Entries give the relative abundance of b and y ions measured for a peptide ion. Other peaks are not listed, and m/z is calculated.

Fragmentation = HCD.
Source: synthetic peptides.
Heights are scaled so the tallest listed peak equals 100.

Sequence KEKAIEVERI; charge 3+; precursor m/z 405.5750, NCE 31
132.102	12	y1
258.145	13	b2
288.203	25	y2
417.246	60	y3
457.277	11	b4
516.314	97	y4
543.811	10	y9 2+
570.361	7	b5
645.357	100	y5
758.441	14	y6
829.478	23	y7

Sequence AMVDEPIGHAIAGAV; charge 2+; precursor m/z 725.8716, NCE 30
118.086	28	y1
189.123	30	y2
203.085	100	b2
246.145	8	y3
302.153	17	b3
317.182	16	y4
417.180	16	b4
453.264	4	y10 2+
475.724	2	b9 2+
511.242	7	b10 2+
546.223	10	b5
567.784	4	b11 2+
603.303	2	b12 2+
631.814	5	b13 2+
638.362	8	y7
667.332	2	b14 2+
695.383	15	y8
808.468	4	y9
905.520	75	y10
950.440	9	b9
1021.477	22	b10
1034.563	11	y11
1134.561	27	b11
1149.590	38	y12
1205.598	21	b12
1248.658	19	y13
1262.620	14	b13
1333.657	9	b14

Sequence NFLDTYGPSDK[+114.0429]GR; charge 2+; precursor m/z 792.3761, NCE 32
175.119	4	y1
232.140	5	y2
262.119	37	b2
375.203	25	b3
387.199	2	y6 2+
415.709	3	y7 2+
474.278	21	y3
490.230	6	b4
497.241	3	y8 2+
547.765	2	y9 2+
589.305	4	y4
591.277	5	b5
661.820	2	y11 2+
676.337	2	y5
735.355	2	y12 2+
773.390	41	y6
830.411	100	y7
993.475	45	y8
1094.522	38	y9
1209.549	56	y10
1322.634	22	y11